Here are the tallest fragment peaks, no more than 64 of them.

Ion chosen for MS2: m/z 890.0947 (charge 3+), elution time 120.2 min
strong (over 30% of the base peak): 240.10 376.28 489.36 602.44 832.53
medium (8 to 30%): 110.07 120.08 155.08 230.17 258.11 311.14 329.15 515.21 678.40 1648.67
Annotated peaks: {"imm. F": 120.08, "int(PG)": 155.08, "intact tag": 230.17, "b3-H2O": 240.10, "b3": 258.11, "b4-H2O": 311.14, "b4": 329.15, "y1": 376.28, "y2": 489.36, "b6": 515.21, "y3": 602.44, "y5": 832.53}
Peptide call: (+42.01)-AGSAGEWC(+57.02)LMESDPGVFTELIK(+229.16) [90%]
Elemental formula: C115[13C]4H183N26[15N]O38S2 | Error: -5.3 ppm | Bonds covered: 7 of 21 | Source protein: Ubiquitin carboxyl-terminal hydrolase (uchl5, Q6NWL6) | Position in protein: 2-23 | Order not fixed by the main ion series: A1-S3, G5-E6, W7-F17, T18-E19

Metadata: Biological source: Danio rerio. Experimental condition: material: testis; time: 21 days exposure. The protein sample was treated with trypsin for digestion. MS instrument: Q Exactive.